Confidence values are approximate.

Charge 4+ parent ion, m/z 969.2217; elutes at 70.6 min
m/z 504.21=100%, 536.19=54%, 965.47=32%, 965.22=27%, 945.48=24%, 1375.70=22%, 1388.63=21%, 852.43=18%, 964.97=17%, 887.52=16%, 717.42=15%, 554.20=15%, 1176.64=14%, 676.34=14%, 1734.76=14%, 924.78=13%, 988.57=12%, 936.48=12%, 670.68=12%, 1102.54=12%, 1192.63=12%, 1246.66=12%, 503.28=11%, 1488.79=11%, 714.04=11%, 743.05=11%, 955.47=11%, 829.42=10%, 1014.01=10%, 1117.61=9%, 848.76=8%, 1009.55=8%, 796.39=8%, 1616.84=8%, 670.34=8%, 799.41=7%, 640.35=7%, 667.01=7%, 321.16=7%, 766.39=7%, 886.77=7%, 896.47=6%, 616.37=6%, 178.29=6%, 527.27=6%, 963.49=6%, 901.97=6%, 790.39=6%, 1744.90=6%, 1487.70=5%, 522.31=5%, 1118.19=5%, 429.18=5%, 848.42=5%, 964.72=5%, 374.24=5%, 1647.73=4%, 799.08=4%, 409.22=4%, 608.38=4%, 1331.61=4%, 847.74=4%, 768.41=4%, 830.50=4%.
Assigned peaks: 965.47 precursor-NH3^4+2i, 965.22 precursor-NH3^4+i, 945.48 b17^2, 1388.63 y12, 852.43 b15^2, 964.97 precursor-NH3^4, 676.34 b18^3, 1734.76 y15, 924.78 b25^3, 936.48 b17-H2O^2, 1102.54 y9, 714.04 b19^3, 743.05 b20^3, 955.47 y8, 829.42 b22^3, 1014.01 b18^2, 848.76 b23^3+i, 796.39 b21^3, 901.97 b16^2, 1487.70 y13, 522.31 y4, 1118.19 b30^3, 848.42 b23^3, 964.72 precursor-H2O^4, 1647.73 y14, 409.22 y3, 1331.61 y11
Candidate peptides:
#1 YRENRPGYPAIAISDVSHISC(cam)VGNDFGFNDIFSR [90%]
Elemental formula: C171H253N49O53S
Precursor error: +6.4 ppm
Backbone bonds with an ion: 13 of 33
Measured neutral mass: 3872.858 Da

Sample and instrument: Sample species: Escherichia coli. The study examines how the 30S ribosomal subunit is recruited to mRNAs by ribosomal protein bS1 and RNA polymerase, combining cryo-EM, single-molecule fluorescence and whole-cell cross-linking mass spectrometry. These runs are peptide size-exclusion fractions of one cross-linked E. coli sample enriched by RNA polymerase (RpoB) pull-down, each injected once or twice. Recorded for this sample: fraction: peptide SEC fraction 7. Peptides were generated by digestion with trypsin. Precursors were fragmented using HCD; instrument: Orbitrap Fusion Lumos.